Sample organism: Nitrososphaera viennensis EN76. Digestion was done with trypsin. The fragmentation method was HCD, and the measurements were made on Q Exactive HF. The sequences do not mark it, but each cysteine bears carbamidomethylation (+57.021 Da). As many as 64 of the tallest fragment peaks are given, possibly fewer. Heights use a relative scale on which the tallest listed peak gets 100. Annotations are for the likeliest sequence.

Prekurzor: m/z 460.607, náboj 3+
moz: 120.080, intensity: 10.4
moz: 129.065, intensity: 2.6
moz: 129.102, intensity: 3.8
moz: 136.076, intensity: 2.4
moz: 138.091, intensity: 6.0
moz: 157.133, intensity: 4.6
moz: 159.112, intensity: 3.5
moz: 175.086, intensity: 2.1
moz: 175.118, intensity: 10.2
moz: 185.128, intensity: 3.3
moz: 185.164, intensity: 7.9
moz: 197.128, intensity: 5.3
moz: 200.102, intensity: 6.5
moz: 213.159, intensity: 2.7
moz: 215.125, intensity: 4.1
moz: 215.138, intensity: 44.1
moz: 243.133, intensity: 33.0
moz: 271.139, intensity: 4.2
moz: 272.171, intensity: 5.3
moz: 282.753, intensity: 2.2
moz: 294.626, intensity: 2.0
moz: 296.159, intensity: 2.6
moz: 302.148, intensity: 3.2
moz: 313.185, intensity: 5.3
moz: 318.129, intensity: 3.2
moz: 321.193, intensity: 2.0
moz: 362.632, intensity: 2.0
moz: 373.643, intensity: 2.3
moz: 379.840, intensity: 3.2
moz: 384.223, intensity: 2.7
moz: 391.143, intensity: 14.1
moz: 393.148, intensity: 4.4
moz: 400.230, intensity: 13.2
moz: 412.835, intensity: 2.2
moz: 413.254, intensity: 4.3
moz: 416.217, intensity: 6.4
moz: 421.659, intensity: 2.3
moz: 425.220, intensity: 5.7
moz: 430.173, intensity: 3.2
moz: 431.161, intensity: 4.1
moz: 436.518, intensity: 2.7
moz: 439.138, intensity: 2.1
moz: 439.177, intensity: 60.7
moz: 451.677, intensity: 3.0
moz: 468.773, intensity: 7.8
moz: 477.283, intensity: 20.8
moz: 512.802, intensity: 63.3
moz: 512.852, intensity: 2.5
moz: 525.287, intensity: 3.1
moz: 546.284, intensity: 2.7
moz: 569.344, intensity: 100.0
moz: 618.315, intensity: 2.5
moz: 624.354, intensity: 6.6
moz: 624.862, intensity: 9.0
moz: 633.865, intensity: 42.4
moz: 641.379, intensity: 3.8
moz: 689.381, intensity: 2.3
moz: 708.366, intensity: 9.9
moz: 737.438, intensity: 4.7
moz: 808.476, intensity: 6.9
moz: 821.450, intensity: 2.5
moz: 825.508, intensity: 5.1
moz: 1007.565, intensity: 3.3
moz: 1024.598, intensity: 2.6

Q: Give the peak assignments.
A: 569.344 -> y10^2, 512.802 -> y9^2, 215.138 -> a2, 633.865 -> y11^2, 243.133 -> b2, 477.283 -> y8^2, 175.118 -> y1, 624.862 -> y11-H2O^2, 185.164 -> int LV-CO, 468.773 -> y8-NH3^2, 808.476 -> y7-NH3, 624.354 -> y5-NH3, 200.102 -> int AQ, 313.185 -> int IAQ, 272.171 -> y2, 825.508 -> y7, 737.438 -> y6-NH3, 157.133 -> int IA-CO, 413.254 -> y7^2, 271.139 -> int AQA, 641.379 -> y5, 1007.565 -> y9-NH3, 185.128 -> int IA, 525.287 -> y4-NH3, 213.159 -> int LV, 384.223 -> int IAQA, 1024.598 -> y9, 321.193 -> y5^2

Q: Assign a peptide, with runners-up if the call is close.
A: LEIAQALVNRPR
Posterior probability: 99%

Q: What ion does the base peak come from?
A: m/z 569.344, ion y10^2, the last 10 residues (IAQALVNRPR), charge 2+.

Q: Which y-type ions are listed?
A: y1, y2, y5, y7, y8, y9, y10 and y11.